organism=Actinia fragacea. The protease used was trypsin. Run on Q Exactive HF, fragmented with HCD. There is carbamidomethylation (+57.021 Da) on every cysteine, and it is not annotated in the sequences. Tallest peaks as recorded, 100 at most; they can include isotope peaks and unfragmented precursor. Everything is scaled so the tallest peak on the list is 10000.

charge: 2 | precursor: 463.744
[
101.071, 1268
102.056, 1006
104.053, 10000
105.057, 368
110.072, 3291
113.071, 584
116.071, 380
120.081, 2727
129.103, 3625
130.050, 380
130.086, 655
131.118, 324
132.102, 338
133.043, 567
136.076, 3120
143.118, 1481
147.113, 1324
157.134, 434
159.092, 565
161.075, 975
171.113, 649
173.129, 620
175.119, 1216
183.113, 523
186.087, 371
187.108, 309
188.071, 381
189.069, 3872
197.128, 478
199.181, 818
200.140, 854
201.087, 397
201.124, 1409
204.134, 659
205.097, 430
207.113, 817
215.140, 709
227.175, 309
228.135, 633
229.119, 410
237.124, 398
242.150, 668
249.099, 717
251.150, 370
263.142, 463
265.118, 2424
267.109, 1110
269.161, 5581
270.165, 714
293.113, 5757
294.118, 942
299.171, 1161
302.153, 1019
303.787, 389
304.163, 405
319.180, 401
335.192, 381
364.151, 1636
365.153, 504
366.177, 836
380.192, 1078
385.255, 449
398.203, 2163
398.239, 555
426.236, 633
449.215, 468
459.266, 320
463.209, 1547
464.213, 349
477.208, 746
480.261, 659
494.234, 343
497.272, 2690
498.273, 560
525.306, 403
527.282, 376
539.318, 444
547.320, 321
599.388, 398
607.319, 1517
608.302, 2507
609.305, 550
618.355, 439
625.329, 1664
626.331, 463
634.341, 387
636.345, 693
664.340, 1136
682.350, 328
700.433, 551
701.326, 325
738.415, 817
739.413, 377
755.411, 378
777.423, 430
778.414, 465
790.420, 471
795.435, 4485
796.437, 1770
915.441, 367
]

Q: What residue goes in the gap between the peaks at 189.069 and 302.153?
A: Observed 113.084, residue mass 113.084, matched to leucine or isoleucine (L/I).

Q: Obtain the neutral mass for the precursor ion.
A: 925.473 Da, the result of (m/z minus 1.00728) times 2.

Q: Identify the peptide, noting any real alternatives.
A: MGLQVEHI
Posterior probability: 99%

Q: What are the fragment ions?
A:
M immonium: 104.05
y2: 269.16
y7: 795.44
b2: 189.07
H immonium: 110.07
y4: 497.27
y5-NH3: 608.30
y3: 398.20
y7 13C: 796.44
y5: 625.33
y5-H2O: 607.32
internal GL-CO: 143.12
internal VE-CO: 201.12
Q immonium: 101.07
internal GLQ: 299.17
internal EH: 267.11
y3-H2O: 380.19
b3: 302.15
E immonium: 102.06
a2: 161.08
internal QV-CO: 200.14
internal VEH: 366.18
y6: 738.42
internal EH-H2O: 249.10
y2 13C: 270.17
internal LQ: 242.15
internal GL: 171.11
internal QV: 228.14
y4 13C: 498.27
internal GLQV: 398.24
y5-NH3 13C: 609.31
y7-NH3: 778.41
y5 13C: 626.33
y7-H2O: 777.42
internal VE: 229.12
y5-H2O 2+: 304.16
y6 13C: 739.41
y2-H2O: 251.15
M immonium 13C: 105.06
internal QVEH: 494.23
y1: 132.10